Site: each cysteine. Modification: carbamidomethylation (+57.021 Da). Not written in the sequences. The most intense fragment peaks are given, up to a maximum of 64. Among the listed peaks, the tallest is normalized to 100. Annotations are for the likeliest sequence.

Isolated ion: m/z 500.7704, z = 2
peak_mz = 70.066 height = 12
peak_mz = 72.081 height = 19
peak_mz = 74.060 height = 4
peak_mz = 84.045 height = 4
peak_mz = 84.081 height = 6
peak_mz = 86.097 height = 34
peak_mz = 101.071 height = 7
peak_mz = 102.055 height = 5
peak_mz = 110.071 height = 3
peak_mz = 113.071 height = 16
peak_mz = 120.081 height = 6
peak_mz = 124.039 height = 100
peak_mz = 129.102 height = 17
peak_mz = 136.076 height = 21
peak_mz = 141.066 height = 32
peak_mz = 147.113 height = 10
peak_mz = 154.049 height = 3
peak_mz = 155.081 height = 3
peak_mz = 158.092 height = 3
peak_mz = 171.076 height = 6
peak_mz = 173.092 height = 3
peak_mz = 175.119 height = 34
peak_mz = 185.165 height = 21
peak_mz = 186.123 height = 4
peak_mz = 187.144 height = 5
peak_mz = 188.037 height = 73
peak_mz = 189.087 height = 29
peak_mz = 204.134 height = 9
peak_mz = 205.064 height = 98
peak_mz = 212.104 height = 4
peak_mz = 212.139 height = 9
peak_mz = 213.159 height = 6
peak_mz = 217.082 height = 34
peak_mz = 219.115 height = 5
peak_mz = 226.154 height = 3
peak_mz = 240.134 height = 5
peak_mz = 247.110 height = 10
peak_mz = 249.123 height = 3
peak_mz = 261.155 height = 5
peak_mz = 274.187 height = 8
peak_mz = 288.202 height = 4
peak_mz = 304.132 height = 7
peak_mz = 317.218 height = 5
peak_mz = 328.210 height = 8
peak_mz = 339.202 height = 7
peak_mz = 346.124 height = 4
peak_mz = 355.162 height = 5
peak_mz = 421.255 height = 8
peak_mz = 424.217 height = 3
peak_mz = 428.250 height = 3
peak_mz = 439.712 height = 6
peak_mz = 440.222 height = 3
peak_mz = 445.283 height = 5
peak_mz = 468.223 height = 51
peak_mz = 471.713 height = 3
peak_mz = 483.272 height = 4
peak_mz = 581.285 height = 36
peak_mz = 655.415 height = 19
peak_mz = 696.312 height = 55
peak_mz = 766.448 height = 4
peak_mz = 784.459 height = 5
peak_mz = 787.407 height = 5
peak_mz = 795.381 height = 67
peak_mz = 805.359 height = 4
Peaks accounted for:
70.07,imm. P
84.05,imm. E-H2O
84.08,imm. K-NH3
86.10,imm. L/I
101.07,imm. Q
102.06,imm. E
129.10,y1-H2O
147.11,y1
186.12,y2-H2O
189.09,a2
204.13,y2
217.08,b2
317.22,y3
328.21,y6++
346.12,b3
428.25,y4-NH3
655.42,y6
766.45,y7-H2O
784.46,y7
Candidate: SEEPIQLGK
Est. probability: 99%
Alternatives: nothing close
Chemical formula: C43H73N11O16 | Monoisotopic mass: 999.5237 Da | Precursor mass error: +2.6 ppm | Intensity explained: 22% | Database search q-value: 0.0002 | Taxon: Psylliodes chrysocephalus | Residues the ladder does not order: S1-E2, P4-Q6
Likely also present: GM[Oxidation]VDCFVR (2+), giving y1 175.12, b2 205.06, y2 274.19, b3 304.13, y3 421.26, y4 581.29, y5 696.31, y6 795.38

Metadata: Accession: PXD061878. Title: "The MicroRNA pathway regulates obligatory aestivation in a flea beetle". The sample was prepared from Psylliodes chrysocephalus. Sample details: material: whole body, adult females (pool of 4). Protease: trypsin. Instrument: Q Exactive; fragmentation: HCD.